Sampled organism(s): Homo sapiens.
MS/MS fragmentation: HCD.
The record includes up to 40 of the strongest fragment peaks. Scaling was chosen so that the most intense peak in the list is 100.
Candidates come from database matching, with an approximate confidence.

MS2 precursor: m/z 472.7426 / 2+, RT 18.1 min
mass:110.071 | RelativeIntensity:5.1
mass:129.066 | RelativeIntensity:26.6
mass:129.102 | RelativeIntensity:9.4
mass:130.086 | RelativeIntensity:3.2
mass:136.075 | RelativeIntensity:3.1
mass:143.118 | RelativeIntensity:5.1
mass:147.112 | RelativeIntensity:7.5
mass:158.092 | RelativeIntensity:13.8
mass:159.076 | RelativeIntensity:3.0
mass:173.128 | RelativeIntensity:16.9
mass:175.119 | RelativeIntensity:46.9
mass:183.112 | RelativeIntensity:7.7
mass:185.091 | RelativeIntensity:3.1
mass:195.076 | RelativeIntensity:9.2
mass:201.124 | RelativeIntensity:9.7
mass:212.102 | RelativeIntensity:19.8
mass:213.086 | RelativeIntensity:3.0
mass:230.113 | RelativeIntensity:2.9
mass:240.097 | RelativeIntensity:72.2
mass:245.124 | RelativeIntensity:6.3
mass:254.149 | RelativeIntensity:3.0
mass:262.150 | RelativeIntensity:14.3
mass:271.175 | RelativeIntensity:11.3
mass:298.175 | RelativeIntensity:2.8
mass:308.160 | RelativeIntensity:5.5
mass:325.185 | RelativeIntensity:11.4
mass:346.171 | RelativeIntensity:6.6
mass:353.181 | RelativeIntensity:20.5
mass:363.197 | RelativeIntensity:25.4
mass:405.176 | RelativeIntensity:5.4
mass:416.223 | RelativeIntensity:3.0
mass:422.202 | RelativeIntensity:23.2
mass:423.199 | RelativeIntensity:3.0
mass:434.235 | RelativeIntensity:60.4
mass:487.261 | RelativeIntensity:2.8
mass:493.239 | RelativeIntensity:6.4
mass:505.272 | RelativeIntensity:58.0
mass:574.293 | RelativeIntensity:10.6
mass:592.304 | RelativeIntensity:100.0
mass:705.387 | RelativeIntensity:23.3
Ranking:
1. (-17.03)-QQLSAATSR (very high)
PTMs: cyclisation to pyroglutamate on the N-terminus | Monoisotopic mass: 943.4723 Da | Error: -1.8 ppm | Matched intensity: 84% | Backbone bonds with an ion: 7 of 8 | Source protein: Centrosomal protein of 55 kDa (CEP55, Q53EZ4) | Protein positions: 130-138 | Precursor neutral mass: 943.471 Da | Residues the ladder does not order: Q1-Q2
Identified fragments:
mz,ion
158.092,y1-NH3+
159.076,internal SA
173.128,internal LS-CO
175.119,y1+
183.112,internal LS-H2O
201.124,internal LS
212.102,a2+
230.113,internal SAA
240.097,b2+
245.124,y2-NH3+
262.150,y2+
325.185,a3+
346.171,y3-NH3+
353.181,b3+
363.197,y3+
416.223,y4-H2O+
422.202,b4-H2O+
434.235,y4+
487.261,y5-H2O+
493.239,b5-H2O+
505.272,y5+
574.293,y6-H2O+
592.304,y6+
705.387,y7+